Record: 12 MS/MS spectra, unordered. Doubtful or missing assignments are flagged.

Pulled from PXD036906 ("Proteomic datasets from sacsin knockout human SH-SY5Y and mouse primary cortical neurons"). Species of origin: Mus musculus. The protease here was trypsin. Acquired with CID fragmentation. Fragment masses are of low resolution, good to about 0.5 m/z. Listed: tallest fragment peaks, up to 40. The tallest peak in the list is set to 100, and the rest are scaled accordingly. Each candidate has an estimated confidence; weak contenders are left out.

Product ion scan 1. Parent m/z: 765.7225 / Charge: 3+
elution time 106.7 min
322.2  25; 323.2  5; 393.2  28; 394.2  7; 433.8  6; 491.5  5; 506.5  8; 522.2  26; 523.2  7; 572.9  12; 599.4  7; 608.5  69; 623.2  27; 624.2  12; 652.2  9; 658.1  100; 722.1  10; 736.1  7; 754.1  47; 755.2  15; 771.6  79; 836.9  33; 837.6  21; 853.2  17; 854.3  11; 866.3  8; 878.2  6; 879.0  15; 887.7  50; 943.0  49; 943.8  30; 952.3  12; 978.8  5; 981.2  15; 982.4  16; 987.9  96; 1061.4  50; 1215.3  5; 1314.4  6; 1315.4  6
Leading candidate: [TMT6plex]-YTSALTYDAVQVMTEAFR
Confidence: 99%
Chemical formula: C100[13C]4H160N23[15N]O32S
Mass error: +0.0 ppm
Cleavages seen: 11 of 17
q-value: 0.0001
Species: Mus musculus
Peak annotations:
322.2  25 y2; 323.2  5 ?; 393.2  28 y3 or b1; 394.2  7 ?; 433.8  6 b6^2+; 491.5  5 y8^2+; 506.5  8 ?; 522.2  26 y4; 523.2  7 y4 M+1; 572.9  12 b8^2+; 599.4  7 b9-18^2+; 608.5  69 b9^2+; 623.2  27 y5; 624.2  12 y5 M+1; 652.2  9 b4; 658.1  100 b10^2+; 722.1  10 b11^2+; 736.1  7 y6-18; 754.1  47 y6; 755.2  15 y6 M+1; 771.6  79 b12^2+; 836.9  33 b13^2+; 837.6  21 ?; 853.2  17 y7; 854.3  11 y7 M+1; 866.3  8 b6; 878.2  6 ?; 879.0  15 ?; 887.7  50 b14^2+; 943.0  49 b15-18^2+ or y17-18^2+; 943.8  30 ?; 952.3  12 y17^2+ or b15^2+; 978.8  5 ?; 981.2  15 y8; 982.4  16 ?; 987.9  96 b16^2+; 1061.4  50 b17^2+; 1215.3  5 b9; 1314.4  6 b10; 1315.4  6 b10 M+1

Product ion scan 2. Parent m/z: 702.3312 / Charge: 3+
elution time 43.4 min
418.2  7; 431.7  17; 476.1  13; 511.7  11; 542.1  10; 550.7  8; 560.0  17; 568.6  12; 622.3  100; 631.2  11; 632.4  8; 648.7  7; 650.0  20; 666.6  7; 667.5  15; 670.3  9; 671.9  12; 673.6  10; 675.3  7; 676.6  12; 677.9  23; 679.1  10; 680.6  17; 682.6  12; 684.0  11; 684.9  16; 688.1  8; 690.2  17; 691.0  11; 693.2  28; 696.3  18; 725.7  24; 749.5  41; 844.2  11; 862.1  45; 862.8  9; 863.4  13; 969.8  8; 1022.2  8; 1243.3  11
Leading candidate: [TMT6plex]-STLTSSYNC[Carbamidomethyl]PSPYADGR
Confidence: 90%
Chemical formula: C86[13C]4H138N23[15N]O32S
Mass error: -0.8 ppm
Cleavages seen: 5 of 16
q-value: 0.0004
Species: Mus musculus
Peak annotations:
418.2  7 ?; 431.7  17 y8^2+; 476.1  13 ?; 511.7  11 y9^2+; 542.1  10 b8^2+; 550.7  8 ?; 560.0  17 ?; 568.6  12 y10^2+; 622.3  100 b9^2+; 631.2  11 ?; 632.4  8 ?; 648.7  7 ?; 650.0  20 y11^2+; 666.6  7 ?; 667.5  15 ?; 670.3  9 ?; 671.9  12 ?; 673.6  10 ?; 675.3  7 ?; 676.6  12 ?; 677.9  23 y6; 679.1  10 y6 M+1; 680.6  17 ?; 682.6  12 ?; 684.0  11 ?; 684.9  16 ?; 688.1  8 ?; 690.2  17 ?; 691.0  11 ?; 693.2  28 ?; 696.3  18 p-18^3+; 725.7  24 ?; 749.5  41 ?; 844.2  11 y15^2+ or b13^2+; 862.1  45 y8; 862.8  9 ?; 863.4  13 ?; 969.8  8 ?; 1022.2  8 y9; 1243.3  11 b9

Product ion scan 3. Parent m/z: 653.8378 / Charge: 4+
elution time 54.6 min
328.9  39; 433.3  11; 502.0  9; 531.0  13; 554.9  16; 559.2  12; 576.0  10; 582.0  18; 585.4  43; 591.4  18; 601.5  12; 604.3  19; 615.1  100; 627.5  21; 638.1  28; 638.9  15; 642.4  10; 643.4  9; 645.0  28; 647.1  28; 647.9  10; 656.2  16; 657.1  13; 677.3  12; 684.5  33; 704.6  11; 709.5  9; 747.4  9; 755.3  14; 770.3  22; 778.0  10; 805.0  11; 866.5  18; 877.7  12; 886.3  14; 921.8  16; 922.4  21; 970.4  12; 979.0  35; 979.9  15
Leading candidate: [TMT6plex]-DSPLEHHLYVTSYANPGEVVR
Confidence: 90%
Chemical formula: C114[13C]4H179N30[15N]O36
Mass error: -0.5 ppm
Cleavages seen: 6 of 20
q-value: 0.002
Species: Mus musculus
Peak annotations:
328.9  39 y6^2+; 433.3  11 ?; 502.0  9 ?; 531.0  13 ?; 554.9  16 ?; 559.2  12 y5; 576.0  10 ?; 582.0  18 ?; 585.4  43 ?; 591.4  18 ?; 601.5  12 ?; 604.3  19 ?; 615.1  100 b14^3+; 627.5  21 ?; 638.1  28 ?; 638.9  15 ?; 642.4  10 b4; 643.4  9 ?; 645.0  28 ?; 647.1  28 ?; 647.9  10 ?; 656.2  16 y6; 657.1  13 ?; 677.3  12 ?; 684.5  33 ?; 704.6  11 ?; 709.5  9 ?; 747.4  9 ?; 755.3  14 ?; 770.3  22 y7; 778.0  10 ?; 805.0  11 b12^2+; 866.5  18 ?; 877.7  12 ?; 886.3  14 b13^2+; 921.8  16 b14^2+ or y16^2+; 922.4  21 ?; 970.4  12 ?; 979.0  35 b15^2+; 979.9  15 ?

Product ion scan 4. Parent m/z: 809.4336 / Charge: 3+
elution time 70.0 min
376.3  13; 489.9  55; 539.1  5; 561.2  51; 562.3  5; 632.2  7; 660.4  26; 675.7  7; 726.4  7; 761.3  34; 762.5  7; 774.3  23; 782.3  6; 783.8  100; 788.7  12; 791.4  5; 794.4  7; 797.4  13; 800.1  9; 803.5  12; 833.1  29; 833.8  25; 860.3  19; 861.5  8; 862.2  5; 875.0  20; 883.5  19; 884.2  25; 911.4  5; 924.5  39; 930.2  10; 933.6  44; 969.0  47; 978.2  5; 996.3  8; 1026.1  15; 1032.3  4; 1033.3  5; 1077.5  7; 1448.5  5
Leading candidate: [TMT6plex]-RWQYDVWSTDVTVANK[TMT6plex]
Confidence: 99%
Chemical formula: C105[13C]8H170N26[15N]2O31
Mass error: -0.3 ppm
Cleavages seen: 11 of 15
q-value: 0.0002
Species: Mus musculus
Peak annotations:
376.3  13 y1; 489.9  55 b5^2+ or y2; 539.1  5 ?; 561.2  51 y3; 562.3  5 y3 M+1; 632.2  7 b7^2+; 660.4  26 y4; 675.7  7 ?; 726.4  7 b9^2+; 761.3  34 y5; 762.5  7 ?; 774.3  23 ?; 782.3  6 y12^2+; 783.8  100 b10^2+; 788.7  12 ?; 791.4  5 ?; 794.4  7 ?; 797.4  13 ?; 800.1  9 ?; 803.5  12 p-18^3+; 833.1  29 b11^2+; 833.8  25 ?; 860.3  19 y6; 861.5  8 ?; 862.2  5 ?; 875.0  20 b12-18^2+; 883.5  19 ?; 884.2  25 b12^2+; 911.4  5 ?; 924.5  39 b13-18^2+; 930.2  10 ?; 933.6  44 b13^2+; 969.0  47 b14^2+; 978.2  5 b5; 996.3  8 ?; 1026.1  15 b15^2+; 1032.3  4 ?; 1033.3  5 ?; 1077.5  7 b6; 1448.5  5 y11

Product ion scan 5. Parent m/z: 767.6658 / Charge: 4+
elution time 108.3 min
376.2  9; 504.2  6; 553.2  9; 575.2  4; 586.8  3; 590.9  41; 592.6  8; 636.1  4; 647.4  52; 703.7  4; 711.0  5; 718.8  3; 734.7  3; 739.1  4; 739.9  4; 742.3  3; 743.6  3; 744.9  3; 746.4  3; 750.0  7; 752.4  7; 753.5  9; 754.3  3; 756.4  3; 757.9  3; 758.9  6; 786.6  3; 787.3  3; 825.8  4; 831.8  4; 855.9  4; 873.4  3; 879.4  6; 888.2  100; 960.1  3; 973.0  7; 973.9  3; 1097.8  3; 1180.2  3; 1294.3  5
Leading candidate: [TMT6plex]-SITDNISYGLPTVPFEMVVEAAQK[TMT6plex]
Confidence: 90%
Chemical formula: C133[13C]8H225N29[15N]2O42S
Mass error: -0.4 ppm
Cleavages seen: 8 of 23
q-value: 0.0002
Species: Mus musculus
Peak annotations:
376.2  9 y1; 504.2  6 y2; 553.2  9 y8^2+ or b8-18^2+; 575.2  4 y3; 586.8  3 ?; 590.9  41 b9^2+; 592.6  8 ?; 636.1  4 ?; 647.4  52 b10^2+; 703.7  4 ?; 711.0  5 ?; 718.8  3 ?; 734.7  3 ?; 739.1  4 ?; 739.9  4 ?; 742.3  3 b5-18; 743.6  3 ?; 744.9  3 ?; 746.4  3 b12^2+; 750.0  7 ?; 752.4  7 ?; 753.5  9 ?; 754.3  3 ?; 756.4  3 ?; 757.9  3 ?; 758.9  6 ?; 786.6  3 ?; 787.3  3 ?; 825.8  4 ?; 831.8  4 ?; 855.9  4 ?; 873.4  3 b6; 879.4  6 ?; 888.2  100 y14^2+; 960.1  3 ?; 973.0  7 y16^2+; 973.9  3 ?; 1097.8  3 ?; 1180.2  3 ?; 1294.3  5 ?

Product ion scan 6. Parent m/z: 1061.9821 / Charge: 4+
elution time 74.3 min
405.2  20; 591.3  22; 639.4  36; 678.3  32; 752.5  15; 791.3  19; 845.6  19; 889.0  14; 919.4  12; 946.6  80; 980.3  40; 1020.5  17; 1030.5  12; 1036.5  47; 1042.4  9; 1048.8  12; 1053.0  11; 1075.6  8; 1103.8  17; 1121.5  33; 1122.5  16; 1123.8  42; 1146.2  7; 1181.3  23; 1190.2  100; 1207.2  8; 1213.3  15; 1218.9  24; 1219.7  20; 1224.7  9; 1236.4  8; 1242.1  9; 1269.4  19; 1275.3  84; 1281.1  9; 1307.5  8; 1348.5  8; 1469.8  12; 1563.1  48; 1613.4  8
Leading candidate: [TMT6plex]-TESVSEASTRPEGESDPEGADSSC[Carbamidomethyl]NESVTTQLSSVETR
Confidence: 99%
Chemical formula: C165[13C]4H275N48[15N]O76S
Mass error: +0.2 ppm
Cleavages seen: 16 of 37
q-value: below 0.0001
Species: Mus musculus
Peak annotations:
405.2  20 y3; 591.3  22 y5; 639.4  36 b10^2+; 678.3  32 y6; 752.5  15 b12^2+; 791.3  19 y7; 845.6  19 b14^2+; 889.0  14 b15^2+; 919.4  12 y8; 946.6  80 b16^2+; 980.3  40 ?; 1020.5  17 y9 or b8; 1030.5  12 ?; 1036.5  47 ?; 1042.4  9 y29^3+; 1048.8  12 ?; 1053.0  11 ?; 1075.6  8 ?; 1103.8  17 ?; 1121.5  33 y10 or b9; 1122.5  16 ?; 1123.8  42 b20^2+; 1146.2  7 ?; 1181.3  23 b21^2+; 1190.2  100 ?; 1207.2  8 ?; 1213.3  15 ?; 1218.9  24 ?; 1219.7  20 ?; 1224.7  9 b22^2+; 1236.4  8 ?; 1242.1  9 ?; 1269.4  19 ?; 1275.3  84 ?; 1281.1  9 ?; 1307.5  8 y12; 1348.5  8 b24^2+; 1469.8  12 b26^2+; 1563.1  48 y29^2+ or b28^2+; 1613.4  8 y30^2+ or b29^2+

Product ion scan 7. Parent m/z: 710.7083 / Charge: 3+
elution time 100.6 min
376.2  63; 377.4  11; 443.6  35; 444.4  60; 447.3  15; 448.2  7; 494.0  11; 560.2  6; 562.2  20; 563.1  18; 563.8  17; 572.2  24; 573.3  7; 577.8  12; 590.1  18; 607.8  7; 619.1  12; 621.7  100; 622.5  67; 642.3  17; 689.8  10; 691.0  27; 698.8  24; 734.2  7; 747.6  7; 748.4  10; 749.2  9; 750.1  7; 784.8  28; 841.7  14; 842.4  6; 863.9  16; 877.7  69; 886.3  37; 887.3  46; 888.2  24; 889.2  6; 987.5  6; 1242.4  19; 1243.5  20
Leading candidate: [TMT6plex]-DSASPPEQLELDGWK[TMT6plex]
Confidence: 90%
Chemical formula: C89[13C]8H150N20[15N]2O31
Mass error: -0.7 ppm
Cleavages seen: 7 of 14
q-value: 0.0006
Species: Mus musculus
Peak annotations:
376.2  63 y1; 377.4  11 y1 M+1; 443.6  35 ?; 444.4  60 ?; 447.3  15 ?; 448.2  7 ?; 494.0  11 ?; 560.2  6 ?; 562.2  20 y2; 563.1  18 ?; 563.8  17 ?; 572.2  24 b4-18; 573.3  7 b4-18 M+1; 577.8  12 b9^2+; 590.1  18 b4; 607.8  7 ?; 619.1  12 y3; 621.7  100 ?; 622.5  67 ?; 642.3  17 b10^2+; 689.8  10 b11-18^2+; 691.0  27 ?; 698.8  24 b11^2+; 734.2  7 y4; 747.6  7 ?; 748.4  10 ?; 749.2  9 ?; 750.1  7 ?; 784.8  28 b13^2+; 841.7  14 ?; 842.4  6 ?; 863.9  16 ?; 877.7  69 b14^2+; 886.3  37 ?; 887.3  46 ?; 888.2  24 ?; 889.2  6 ?; 987.5  6 ?; 1242.4  19 ?; 1243.5  20 ?

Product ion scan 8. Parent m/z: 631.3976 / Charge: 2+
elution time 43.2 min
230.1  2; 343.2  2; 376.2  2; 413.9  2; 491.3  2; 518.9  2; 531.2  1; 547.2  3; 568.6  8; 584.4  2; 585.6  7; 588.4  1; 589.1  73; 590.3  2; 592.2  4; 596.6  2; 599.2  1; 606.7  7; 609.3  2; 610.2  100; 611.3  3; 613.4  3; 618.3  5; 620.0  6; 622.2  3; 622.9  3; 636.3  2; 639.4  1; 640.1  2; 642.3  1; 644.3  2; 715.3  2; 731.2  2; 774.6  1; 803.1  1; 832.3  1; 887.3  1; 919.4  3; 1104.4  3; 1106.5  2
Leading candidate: [TMT6plex]-LSTIAGNK[TMT6plex]
Confidence: 90%
Chemical formula: C50[13C]8H102N12[15N]2O16
Mass error: -0.1 ppm
Cleavages seen: 4 of 7
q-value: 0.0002
Species: Mus musculus
Peak annotations:
230.1  2 ?; 343.2  2 b1; 376.2  2 y1; 413.9  2 ?; 491.3  2 ?; 518.9  2 ?; 531.2  1 ?; 547.2  3 y3; 568.6  8 ?; 584.4  2 ?; 585.6  7 ?; 588.4  1 ?; 589.1  73 ?; 590.3  2 ?; 592.2  4 ?; 596.6  2 ?; 599.2  1 ?; 606.7  7 ?; 609.3  2 ?; 610.2  100 ?; 611.3  3 ?; 613.4  3 ?; 618.3  5 y4; 620.0  6 ?; 622.2  3 p-18^2+; 622.9  3 ?; 636.3  2 ?; 639.4  1 ?; 640.1  2 ?; 642.3  1 ?; 644.3  2 b4; 715.3  2 b5; 731.2  2 ?; 774.6  1 ?; 803.1  1 ?; 832.3  1 ?; 887.3  1 ?; 919.4  3 y7; 1104.4  3 ?; 1106.5  2 ?

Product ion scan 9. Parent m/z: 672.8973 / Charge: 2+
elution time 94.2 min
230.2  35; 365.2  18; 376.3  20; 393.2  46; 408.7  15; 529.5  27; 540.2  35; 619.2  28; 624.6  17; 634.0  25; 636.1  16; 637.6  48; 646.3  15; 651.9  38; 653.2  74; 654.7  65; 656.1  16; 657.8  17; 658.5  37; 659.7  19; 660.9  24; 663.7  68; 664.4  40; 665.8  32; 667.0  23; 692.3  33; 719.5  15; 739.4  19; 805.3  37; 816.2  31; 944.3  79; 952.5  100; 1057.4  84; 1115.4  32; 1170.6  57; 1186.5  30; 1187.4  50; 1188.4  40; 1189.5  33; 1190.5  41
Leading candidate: [TMT6plex]-YFLYQLLR
Confidence: 50%
Other contenders: [TMT6plex]-YFLYQILR - 50%
Peak annotations for the first candidate:
230.2  35 ?; 365.2  18 a1; 376.3  20 ?; 393.2  46 b1; 408.7  15 ?; 529.5  27 y4; 540.2  35 b2; 619.2  28 ?; 624.6  17 ?; 634.0  25 ?; 636.1  16 ?; 637.6  48 ?; 646.3  15 ?; 651.9  38 ?; 653.2  74 b3; 654.7  65 ?; 656.1  16 ?; 657.8  17 ?; 658.5  37 ?; 659.7  19 ?; 660.9  24 ?; 663.7  68 p-18^2+; 664.4  40 ?; 665.8  32 ?; 667.0  23 ?; 692.3  33 y5; 719.5  15 ?; 739.4  19 ?; 805.3  37 y6; 816.2  31 b4; 944.3  79 b5; 952.5  100 y7; 1057.4  84 b6; 1115.4  32 ?; 1170.6  57 b7; 1186.5  30 ?; 1187.4  50 ?; 1188.4  40 ?; 1189.5  33 ?; 1190.5  41 ?

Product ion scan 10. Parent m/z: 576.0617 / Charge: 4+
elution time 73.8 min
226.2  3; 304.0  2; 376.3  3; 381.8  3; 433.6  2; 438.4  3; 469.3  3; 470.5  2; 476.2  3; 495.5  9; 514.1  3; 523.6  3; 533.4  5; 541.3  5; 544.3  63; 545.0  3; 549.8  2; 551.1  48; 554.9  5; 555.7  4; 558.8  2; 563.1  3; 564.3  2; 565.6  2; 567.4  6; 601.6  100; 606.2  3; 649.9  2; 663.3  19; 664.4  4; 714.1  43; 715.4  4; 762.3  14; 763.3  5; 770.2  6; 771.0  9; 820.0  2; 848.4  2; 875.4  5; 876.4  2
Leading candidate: [TMT6plex]-K[TMT6plex]LEC[Carbamidomethyl]PDPQIVGHYMR
Confidence: 99%
Chemical formula: C96[13C]8H167N25[15N]2O27S2
Mass error: +0.1 ppm
Cleavages seen: 9 of 14
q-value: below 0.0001
Species: Mus musculus
Peak annotations:
226.2  3 ?; 304.0  2 ?; 376.3  3 ?; 381.8  3 y6^2+; 433.6  2 ?; 438.4  3 ?; 469.3  3 y3; 470.5  2 ?; 476.2  3 ?; 495.5  9 b4^2+; 514.1  3 ?; 523.6  3 ?; 533.4  5 ?; 541.3  5 ?; 544.3  63 b5^2+; 545.0  3 ?; 549.8  2 ?; 551.1  48 y9^2+; 554.9  5 ?; 555.7  4 ?; 558.8  2 ?; 563.1  3 ?; 564.3  2 ?; 565.6  2 ?; 567.4  6 ?; 601.6  100 b6^2+; 606.2  3 y4; 649.9  2 b7^2+; 663.3  19 y5; 664.4  4 y5 M+1; 714.1  43 b8^2+; 715.4  4 ?; 762.3  14 y6; 763.3  5 y6 M+1; 770.2  6 ?; 771.0  9 ?; 820.0  2 ?; 848.4  2 b11^2+; 875.4  5 y7; 876.4  2 y7 M+1

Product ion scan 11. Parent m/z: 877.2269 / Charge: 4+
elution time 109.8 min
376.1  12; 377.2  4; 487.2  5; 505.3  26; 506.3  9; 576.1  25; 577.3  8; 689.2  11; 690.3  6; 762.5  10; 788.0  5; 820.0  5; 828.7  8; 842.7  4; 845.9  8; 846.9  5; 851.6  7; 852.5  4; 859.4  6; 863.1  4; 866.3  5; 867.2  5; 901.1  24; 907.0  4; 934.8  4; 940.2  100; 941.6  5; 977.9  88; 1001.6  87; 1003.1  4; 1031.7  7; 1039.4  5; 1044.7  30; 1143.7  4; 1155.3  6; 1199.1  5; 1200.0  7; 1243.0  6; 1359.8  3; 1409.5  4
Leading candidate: [TMT6plex]-ISSC[Carbamidomethyl]MEVLDLFLNQPHAVLSSFVLAEK[TMT6plex]
Confidence: 90%
Chemical formula: C153[13C]8H259N35[15N]2O45S2
Mass error: +0.5 ppm
Cleavages seen: 7 of 26
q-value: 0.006
Species: Mus musculus
Peak annotations:
376.1  12 y1; 377.2  4 y1 M+1; 487.2  5 y2-18; 505.3  26 y2; 506.3  9 y2 M+1; 576.1  25 y3; 577.3  8 y3 M+1; 689.2  11 y4; 690.3  6 y4 M+1; 762.5  10 ?; 788.0  5 ?; 820.0  5 ?; 828.7  8 ?; 842.7  4 ?; 845.9  8 ?; 846.9  5 ?; 851.6  7 ?; 852.5  4 ?; 859.4  6 ?; 863.1  4 ?; 866.3  5 ?; 867.2  5 ?; 901.1  24 ?; 907.0  4 ?; 934.8  4 y15^2+; 940.2  100 b14^2+; 941.6  5 ?; 977.9  88 ?; 1001.6  87 ?; 1003.1  4 ?; 1031.7  7 ?; 1039.4  5 ?; 1044.7  30 ?; 1143.7  4 ?; 1155.3  6 ?; 1199.1  5 b19^2+; 1200.0  7 ?; 1243.0  6 ?; 1359.8  3 ?; 1409.5  4 ?

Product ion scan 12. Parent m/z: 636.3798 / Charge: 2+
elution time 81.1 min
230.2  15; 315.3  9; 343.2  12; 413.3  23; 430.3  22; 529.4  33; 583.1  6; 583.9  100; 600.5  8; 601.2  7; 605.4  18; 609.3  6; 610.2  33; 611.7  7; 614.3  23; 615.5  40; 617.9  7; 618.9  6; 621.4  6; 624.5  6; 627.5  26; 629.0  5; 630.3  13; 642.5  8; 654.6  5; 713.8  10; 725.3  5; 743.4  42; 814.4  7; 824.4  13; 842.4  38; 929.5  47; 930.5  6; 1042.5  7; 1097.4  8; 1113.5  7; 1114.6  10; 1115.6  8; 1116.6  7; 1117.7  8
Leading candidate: [TMT6plex]-IGELTVPGTR
Confidence: 99%
Chemical formula: C53[13C]4H99N14[15N]O17
Mass error: +0.2 ppm
Cleavages seen: 5 of 9
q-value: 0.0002
Species: Mus musculus
Peak annotations:
230.2  15 ?; 315.3  9 a1; 343.2  12 b1; 413.3  23 y4-17; 430.3  22 y4; 529.4  33 y5 or b3; 583.1  6 ?; 583.9  100 ?; 600.5  8 ?; 601.2  7 ?; 605.4  18 ?; 609.3  6 ?; 610.2  33 ?; 611.7  7 ?; 614.3  23 a4; 615.5  40 ?; 617.9  7 ?; 618.9  6 ?; 621.4  6 ?; 624.5  6 b4-18; 627.5  26 p-18^2+; 629.0  5 ?; 630.3  13 y6; 642.5  8 b4; 654.6  5 ?; 713.8  10 ?; 725.3  5 ?; 743.4  42 y7; 814.4  7 a6; 824.4  13 b6-18; 842.4  38 b6; 929.5  47 y9; 930.5  6 y9 M+1; 1042.5  7 ?; 1097.4  8 b9; 1113.5  7 ?; 1114.6  10 ?; 1115.6  8 ?; 1116.6  7 ?; 1117.7  8 ?